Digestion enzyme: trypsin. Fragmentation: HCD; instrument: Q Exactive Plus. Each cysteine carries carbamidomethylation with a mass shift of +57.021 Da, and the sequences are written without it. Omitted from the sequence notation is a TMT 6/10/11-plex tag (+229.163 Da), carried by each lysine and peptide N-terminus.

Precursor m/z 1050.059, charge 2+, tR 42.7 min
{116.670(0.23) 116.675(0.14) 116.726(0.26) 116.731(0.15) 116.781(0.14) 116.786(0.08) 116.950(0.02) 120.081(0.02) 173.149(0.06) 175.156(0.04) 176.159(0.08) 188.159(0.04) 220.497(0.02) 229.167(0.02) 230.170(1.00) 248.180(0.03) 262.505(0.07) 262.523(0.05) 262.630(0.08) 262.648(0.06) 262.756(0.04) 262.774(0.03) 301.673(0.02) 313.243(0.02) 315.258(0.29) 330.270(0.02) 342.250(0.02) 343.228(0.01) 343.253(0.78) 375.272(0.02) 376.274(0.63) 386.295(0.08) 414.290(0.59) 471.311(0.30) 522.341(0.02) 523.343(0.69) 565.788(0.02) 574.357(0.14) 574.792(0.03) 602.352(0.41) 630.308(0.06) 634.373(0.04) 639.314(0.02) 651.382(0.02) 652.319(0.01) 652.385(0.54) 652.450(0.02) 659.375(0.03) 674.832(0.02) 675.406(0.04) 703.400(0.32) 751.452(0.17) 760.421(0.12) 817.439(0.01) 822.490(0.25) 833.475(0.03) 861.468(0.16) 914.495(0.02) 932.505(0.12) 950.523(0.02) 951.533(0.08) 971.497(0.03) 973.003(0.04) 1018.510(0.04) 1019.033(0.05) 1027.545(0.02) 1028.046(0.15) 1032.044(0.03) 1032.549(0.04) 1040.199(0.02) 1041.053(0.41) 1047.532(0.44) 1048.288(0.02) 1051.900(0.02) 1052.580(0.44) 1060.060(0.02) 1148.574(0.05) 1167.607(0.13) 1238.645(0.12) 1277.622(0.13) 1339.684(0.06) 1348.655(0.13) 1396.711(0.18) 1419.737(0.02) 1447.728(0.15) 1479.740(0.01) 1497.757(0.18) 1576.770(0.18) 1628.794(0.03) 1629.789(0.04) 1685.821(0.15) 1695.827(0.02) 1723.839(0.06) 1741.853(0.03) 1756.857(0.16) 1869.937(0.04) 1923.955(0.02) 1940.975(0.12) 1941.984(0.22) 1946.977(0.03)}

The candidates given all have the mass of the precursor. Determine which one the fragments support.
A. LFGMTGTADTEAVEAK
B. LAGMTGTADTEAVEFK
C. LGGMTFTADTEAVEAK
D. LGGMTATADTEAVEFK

Chosen: B (LAGMTGTADTEAVEFK). How many b and y ions does each candidate match? 4 for A, 30 for B, 4 for C and 22 for D.

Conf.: almost certain
Peak labels: 120.08 Imm-F, 230.17 tag ion, 315.26 a1, 343.25 b1, 376.27 y1, 386.30 a2, 414.29 b2, 471.31 b3, 523.34 y2, 574.36 a4, 602.35 b4, 634.37 y3-H2O, 652.39 y3, 675.41 a5, 703.40 b5, 751.45 y4, 760.42 b6, 822.49 y5, 833.48 a7, 861.47 b7, 914.50 b8-H2O, 932.51 b8, 951.53 y6, 1041.05 precursor-H2O++, 1047.53 b9, 1052.58 y7, 1148.57 b10, 1167.61 y8, 1238.65 y9, 1277.62 b11, 1339.68 y10, 1348.66 b12, 1396.71 y11, 1419.74 a13, 1447.73 b13, 1479.74 y12-H2O, 1497.76 y12, 1576.77 b14, 1628.79 y13, 1629.79 y13 iso1, 1685.82 y14, 1723.84 b15, 1756.86 y15